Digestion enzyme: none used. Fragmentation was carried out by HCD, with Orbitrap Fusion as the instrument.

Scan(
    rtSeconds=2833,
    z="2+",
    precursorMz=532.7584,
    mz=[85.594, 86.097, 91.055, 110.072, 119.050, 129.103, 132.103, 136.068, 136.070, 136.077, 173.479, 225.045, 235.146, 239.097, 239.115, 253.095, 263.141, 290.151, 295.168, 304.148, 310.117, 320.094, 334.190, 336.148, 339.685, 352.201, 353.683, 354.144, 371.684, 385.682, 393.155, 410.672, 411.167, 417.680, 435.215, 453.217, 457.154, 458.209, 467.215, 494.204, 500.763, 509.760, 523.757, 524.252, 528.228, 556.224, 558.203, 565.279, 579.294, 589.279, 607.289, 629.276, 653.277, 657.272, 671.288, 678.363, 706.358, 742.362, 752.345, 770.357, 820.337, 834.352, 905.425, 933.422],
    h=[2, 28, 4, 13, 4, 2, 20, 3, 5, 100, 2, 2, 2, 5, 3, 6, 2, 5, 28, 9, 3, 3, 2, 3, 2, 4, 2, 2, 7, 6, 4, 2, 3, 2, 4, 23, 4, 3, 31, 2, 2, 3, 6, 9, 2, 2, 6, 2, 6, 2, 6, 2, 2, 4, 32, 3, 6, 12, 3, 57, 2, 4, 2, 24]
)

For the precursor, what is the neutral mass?
1063.502 Da = 2 × (m/z − 1.00728).

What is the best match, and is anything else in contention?
1) ITHDGM(+15.99)VYL - 0.99

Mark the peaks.
132.103 [y1], 295.168 [y2], 352.201 [b3], 524.252 [b5], 671.288 [b6], 336.148 [b6++], 770.357 [b7], 385.682 [b7++], 933.422 [b8], 467.215 [b8++], 334.190 [b3-H2O], 607.289 [b6-CH4SO], 653.277 [b6-H2O], 706.358 [b7-CH4SO], 752.345 [b7-H2O], 458.209 [b8-H2O++], 742.362 [a7], 905.425 [a8], 500.763 [prec-CH4SO++], 523.757 [prec-H2O++], 235.146 [int(VY-CO)], 239.115 [int(TH)], 253.095 [int(HD)], 263.141 [int(VY)], 310.117 [int(HDG)], 320.094 [int(DGM(+15.99))], 354.144 [int(THD)], 411.167 [int(THDG)], 457.154 [int(HDGM(+15.99))], 86.097 [immonium L/I], 110.072 [immonium H], 136.077 [immonium Y]

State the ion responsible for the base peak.
The ion at m/z 136.077 is immonium Y, corresponding to the immonium ion of tyrosine.

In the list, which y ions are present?
y1 and y2.